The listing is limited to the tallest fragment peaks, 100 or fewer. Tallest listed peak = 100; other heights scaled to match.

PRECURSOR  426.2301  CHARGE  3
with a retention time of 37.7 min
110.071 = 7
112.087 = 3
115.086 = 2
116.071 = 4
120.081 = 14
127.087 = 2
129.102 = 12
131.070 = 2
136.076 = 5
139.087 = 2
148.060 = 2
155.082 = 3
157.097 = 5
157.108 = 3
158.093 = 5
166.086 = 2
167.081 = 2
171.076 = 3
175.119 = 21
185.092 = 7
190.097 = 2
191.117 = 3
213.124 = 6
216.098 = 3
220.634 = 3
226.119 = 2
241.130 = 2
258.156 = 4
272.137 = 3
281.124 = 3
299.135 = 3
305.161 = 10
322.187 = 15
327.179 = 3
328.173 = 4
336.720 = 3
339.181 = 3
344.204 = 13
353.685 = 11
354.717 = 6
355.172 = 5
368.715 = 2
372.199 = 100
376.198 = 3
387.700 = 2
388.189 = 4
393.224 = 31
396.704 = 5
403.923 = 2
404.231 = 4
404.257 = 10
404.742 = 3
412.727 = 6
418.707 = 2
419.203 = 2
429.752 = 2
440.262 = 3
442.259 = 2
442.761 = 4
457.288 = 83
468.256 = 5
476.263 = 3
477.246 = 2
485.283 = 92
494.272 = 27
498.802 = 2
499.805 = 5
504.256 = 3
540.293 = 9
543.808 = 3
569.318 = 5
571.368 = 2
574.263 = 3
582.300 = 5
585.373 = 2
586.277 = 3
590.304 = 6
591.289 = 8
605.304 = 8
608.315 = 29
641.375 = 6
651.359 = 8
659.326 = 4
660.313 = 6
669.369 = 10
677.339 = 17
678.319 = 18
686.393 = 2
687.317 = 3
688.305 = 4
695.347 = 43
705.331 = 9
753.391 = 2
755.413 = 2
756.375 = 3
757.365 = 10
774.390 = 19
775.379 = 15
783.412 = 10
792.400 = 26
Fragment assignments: 112.087 (immonium R-NH3) | 120.081 (immonium F) | 157.097 (internal PS-CO) | 157.108 (y1-H2O) | 158.093 (y1-NH3) | 167.081 (internal PS-H2O) | 175.119 (y1) | 185.092 (internal PS) | 216.098 (internal TN) | 241.130 (b2-NH3) | 258.156 (b2) | 281.124 (internal PSN-H2O) | 299.135 (internal PSN) | 305.161 (y2-NH3) | 322.187 (y2) | 344.204 (a3) | 355.172 (b3-NH3) | 372.199 (b3) | 376.198 (y3-NH3) | 387.700 (y7-H2O^2+) | 388.189 (y7-NH3^2+) | 393.224 (y3) | 396.704 (y7^2+) | 457.288 (a4) | 468.256 (b4-NH3) | 476.263 (y4-H2O) | 477.246 (y4-NH3) | 485.283 (b4) | 494.272 (y4) | 590.304 (y5-H2O) | 591.289 (y5-NH3) | 608.315 (y5) | 641.375 (a6) | 651.359 (b6-H2O) | 669.369 (b6) | 677.339 (y6-H2O) | 678.319 (y6-NH3) | 695.347 (y6) | 755.413 (a7) | 774.390 (y7-H2O) | 775.379 (y7-NH3) | 783.412 (b7) | 792.400 (y7)
Leading candidate: RTNLPSNTAFR [0.99]
Molecular formula: C54H89N19O17
Explained intensity: 75%
Bonds covered: 9 of 10
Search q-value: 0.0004
Source protein: Aldehyde oxidase (AOX1, Q06278)
Position in protein: 911-921
Organism: Homo sapiens
Neutral mass: 1275.668 Da
Residues the ladder does not order: R1-T2

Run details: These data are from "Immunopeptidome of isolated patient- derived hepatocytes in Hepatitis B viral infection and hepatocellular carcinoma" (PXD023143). Organism(s): Homo sapiens. Experimental condition: extract: HLA-I bound peptides (immunoprecipitation). These are peptides measured without any protease digest. Fragmentation was carried out by HCD, with Orbitrap Fusion Lumos as the instrument.